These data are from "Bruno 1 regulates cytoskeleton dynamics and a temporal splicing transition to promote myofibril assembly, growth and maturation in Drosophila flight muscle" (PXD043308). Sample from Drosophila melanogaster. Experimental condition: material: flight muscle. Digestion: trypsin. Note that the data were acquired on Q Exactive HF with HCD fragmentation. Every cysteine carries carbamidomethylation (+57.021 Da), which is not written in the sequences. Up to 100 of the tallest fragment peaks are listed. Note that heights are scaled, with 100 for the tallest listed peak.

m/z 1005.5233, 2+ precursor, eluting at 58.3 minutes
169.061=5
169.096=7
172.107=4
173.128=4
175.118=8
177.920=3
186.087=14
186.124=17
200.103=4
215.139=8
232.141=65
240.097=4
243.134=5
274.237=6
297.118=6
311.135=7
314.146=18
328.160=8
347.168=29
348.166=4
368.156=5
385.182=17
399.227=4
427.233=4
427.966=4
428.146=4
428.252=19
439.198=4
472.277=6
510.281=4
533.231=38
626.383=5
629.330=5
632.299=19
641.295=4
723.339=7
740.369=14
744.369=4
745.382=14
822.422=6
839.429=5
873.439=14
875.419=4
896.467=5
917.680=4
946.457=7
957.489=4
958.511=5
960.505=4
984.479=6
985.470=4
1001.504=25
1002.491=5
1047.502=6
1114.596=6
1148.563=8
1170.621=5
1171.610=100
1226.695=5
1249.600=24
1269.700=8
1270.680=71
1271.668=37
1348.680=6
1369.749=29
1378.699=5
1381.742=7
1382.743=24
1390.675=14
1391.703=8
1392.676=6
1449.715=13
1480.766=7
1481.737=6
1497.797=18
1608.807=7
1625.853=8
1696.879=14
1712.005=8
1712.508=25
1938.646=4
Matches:
* GQQAQQVVGIQQLVGEN[+0.9840]GR - very strong, 99%
Molecular formula: C83H140N28O30
Monoisotopic mass: 2009.0290 Da
Precursor error: +1.5 ppm
Matched intensity: 61%
Bond coverage: 16 of 18
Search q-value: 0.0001
From protein: Fat-body protein 1 (Fbp1, Q04691)
Residues: 927-945
Taxon: Drosophila melanogaster
Precursor neutral mass: 2009.032 Da
Residues the ladder does not order: G1-Q2, G15-E16
Matched peaks: 175.118 [y1 +R]; 232.141 [y2 +G]; 347.168 [y3 +N[+0.9840]]; 533.231 [y5 +GE]; 632.299 [y6 +V]; 745.382 [y7 +L]; 873.439 [y8 +Q]; 1001.504 [y9 +Q]; 1114.596 [y10 +I]; 1171.610 [y11 +G]; 1270.680 [y12 +V]; 1369.749 [y13 +V]; 1497.797 [y14 +Q]; 1625.853 [y15 +Q]; 1696.879 [y16 +A]; 186.087 [b2 +GQ]; 314.146 [b3 +Q]; 385.182 [b4 +A]; 641.295 [b6 +QQ]; 740.369 [b7 +V]; 839.429 [b8 +V]; 896.467 [b9 +G]; 984.479 [y9-NH3]; 1480.766 [y14-NH3]; 1608.807 [y15-NH3]; 169.061 [b2-NH3]; 297.118 [b3-NH3]; 368.156 [b4-NH3]; 723.339 [b7-NH3]; 822.422 [b8-NH3]; 172.107 [int QA-CO]; 200.103 [int QA]; 328.160 [int QQA]; 427.233 [int AQQV]